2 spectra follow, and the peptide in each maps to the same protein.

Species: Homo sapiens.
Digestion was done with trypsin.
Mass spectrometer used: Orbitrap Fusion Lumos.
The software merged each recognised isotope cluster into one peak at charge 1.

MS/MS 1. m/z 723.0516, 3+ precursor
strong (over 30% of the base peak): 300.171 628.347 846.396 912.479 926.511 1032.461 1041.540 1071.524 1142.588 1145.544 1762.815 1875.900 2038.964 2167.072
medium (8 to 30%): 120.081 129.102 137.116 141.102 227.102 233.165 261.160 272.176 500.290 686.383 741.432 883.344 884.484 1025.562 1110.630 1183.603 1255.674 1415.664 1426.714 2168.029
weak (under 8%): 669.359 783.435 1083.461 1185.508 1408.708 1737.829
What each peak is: 500.29 -> y4, 628.35 -> y5, 669.36 -> b6-NH3, 686.38 -> b6, 741.43 -> y6, 783.44 -> b7, 884.48 -> a8, 912.48 -> b8, 926.51 -> y8, 1025.56 -> b9, 1041.54 -> y9, 1142.59 -> y10, 1255.67 -> y11, 1408.71 -> b13-H2O, 1426.71 -> b13
Candidate: K(+8)IHNANPELTDGQIQAMLR(+10)
ID confidence: 0.99

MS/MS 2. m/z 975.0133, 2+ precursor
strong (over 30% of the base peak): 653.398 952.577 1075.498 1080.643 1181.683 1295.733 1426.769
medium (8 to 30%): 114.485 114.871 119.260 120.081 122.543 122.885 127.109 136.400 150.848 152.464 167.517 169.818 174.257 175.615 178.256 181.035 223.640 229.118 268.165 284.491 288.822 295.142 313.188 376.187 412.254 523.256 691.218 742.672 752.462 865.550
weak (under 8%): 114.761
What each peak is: 120.08 -> imm. F, 229.12 -> b2, 295.14 -> internal-FF, 313.19 -> y2, 376.19 -> b3, 412.25 -> y3, 523.26 -> b4, 653.40 -> y5, 752.46 -> y6, 865.55 -> y7, 952.58 -> y8, 1080.64 -> y9, 1181.68 -> y10, 1295.73 -> y11, 1426.77 -> y12
Candidate: EVFFMNTQSIVQLVQR(+10)
ID confidence: 0.99

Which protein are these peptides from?
Acetyl-CoA carboxylase 1 (ACACA, Q13085).